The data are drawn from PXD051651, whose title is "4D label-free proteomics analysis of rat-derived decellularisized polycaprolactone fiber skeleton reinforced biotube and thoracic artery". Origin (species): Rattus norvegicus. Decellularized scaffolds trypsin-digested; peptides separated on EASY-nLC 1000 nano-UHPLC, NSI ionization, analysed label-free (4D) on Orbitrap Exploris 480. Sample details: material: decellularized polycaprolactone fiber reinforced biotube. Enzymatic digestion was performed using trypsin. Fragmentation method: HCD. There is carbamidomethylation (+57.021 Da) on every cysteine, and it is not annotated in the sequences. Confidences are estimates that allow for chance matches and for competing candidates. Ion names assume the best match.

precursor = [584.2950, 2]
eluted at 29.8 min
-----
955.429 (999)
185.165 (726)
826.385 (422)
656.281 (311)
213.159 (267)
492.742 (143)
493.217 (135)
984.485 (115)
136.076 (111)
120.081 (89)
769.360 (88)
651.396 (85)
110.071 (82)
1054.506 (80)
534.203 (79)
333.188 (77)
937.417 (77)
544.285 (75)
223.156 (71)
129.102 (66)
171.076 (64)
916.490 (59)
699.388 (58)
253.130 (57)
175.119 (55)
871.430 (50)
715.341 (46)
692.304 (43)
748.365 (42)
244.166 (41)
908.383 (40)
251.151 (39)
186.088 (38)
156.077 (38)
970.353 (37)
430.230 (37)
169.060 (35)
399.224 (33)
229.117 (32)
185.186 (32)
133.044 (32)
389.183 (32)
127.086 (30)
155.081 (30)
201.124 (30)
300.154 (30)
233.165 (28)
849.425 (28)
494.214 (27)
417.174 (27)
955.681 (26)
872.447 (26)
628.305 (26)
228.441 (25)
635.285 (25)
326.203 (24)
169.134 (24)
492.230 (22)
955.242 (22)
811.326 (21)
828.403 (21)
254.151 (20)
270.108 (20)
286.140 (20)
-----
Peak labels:
ion	m/z
y1 +R	175.119
y3 +GT	333.188
y4 +C	493.217
y5 +Y	656.281
y6 +L	769.360
y7 +G	826.385
y8 +E	955.429
y9 +V	1054.506
b2 +LV	213.159
b4 +EG	399.224
y8-H2O	937.417
a2	185.165
internal VE-CO	201.124
internal VE	229.117
internal VEG	286.140
internal EGL	300.154
imm C(cam)	133.044
imm Y	136.076
Putative IDs:
#1 LVEGLYCGTR (0.99)
Modifications: only the fixed ones
Molecular formula: C50H82N14O16S
Precursor mass error: +0.0 ppm
Share of listed intensity explained: 63%
Bonds covered: 8 of 9
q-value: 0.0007
Source protein: DnaJ homolog subfamily C member 25 (Dnajc25, Q5BJW9)
Precursor neutral mass: 1166.575 Da